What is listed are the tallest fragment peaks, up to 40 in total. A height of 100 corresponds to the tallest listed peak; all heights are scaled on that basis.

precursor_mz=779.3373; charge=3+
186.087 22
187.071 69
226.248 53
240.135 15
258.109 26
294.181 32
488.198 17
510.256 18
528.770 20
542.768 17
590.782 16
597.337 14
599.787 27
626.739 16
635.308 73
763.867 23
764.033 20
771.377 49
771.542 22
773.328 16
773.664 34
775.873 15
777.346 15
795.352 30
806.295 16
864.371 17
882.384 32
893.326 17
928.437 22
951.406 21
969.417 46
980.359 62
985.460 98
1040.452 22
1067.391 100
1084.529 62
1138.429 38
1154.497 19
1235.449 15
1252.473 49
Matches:
  GEATEKPSGAGVNASSSS[+79.9663]ESEFK (confidence 80%)
  GEATEKPSGAGVNASSSSES[+79.9663]EFK (confidence 10%)
  GEATEKPSGAGVNASSS[+79.9663]SESEFK (confidence 5%)
These differ only in where the modification sits.
Observed mass: 2334.990 Da
Labelled peaks (best match):
186.087 22 NA internal
187.071 69 b2
226.248 53 none
240.135 15 none
258.109 26 b3
294.181 32 y2
488.198 17 b5
510.256 18 y4
528.770 20 none
542.768 17 b12(2+)
590.782 16 b13-H2O(2+)
597.337 14 none
599.787 27 b13(2+)
626.739 16 y11(2+)
635.308 73 b14(2+)
763.867 23 none
764.033 20 none
771.377 49 none
771.542 22 none
773.328 16 precursor-H2O(3+)
773.664 34 precursor-NH3(3+)
775.873 15 none
777.346 15 none
795.352 30 y7-H3PO4
806.295 16 y6
864.371 17 none
882.384 32 y8-H3PO4
893.326 17 y7
928.437 22 b10
951.406 21 none
969.417 46 y9-H3PO4
980.359 62 y8
985.460 98 b11
1040.452 22 y10-H3PO4
1067.391 100 y9
1084.529 62 b12
1138.429 38 y10
1154.497 19 y11-H3PO4
1235.449 15 y11-NH3
1252.473 49 y11

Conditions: The sample is from Arabidopsis thaliana. Phosphopeptides enriched by HAMMOC (hydroxy acid-modified metal oxide chromatography); label-free quantification by data-dependent acquisition on a Q Exactive. Experimental condition: strain: Col-0; genotype: wild type; material: shoot; treatment: abscisic acid (ABA); dose: 50 µM; time: 90 min; extract: phosphopeptide enrichment (HAMMOC). The peptides result from digestion with trypsin. Fragmentation by HCD; spectra measured on Q Exactive.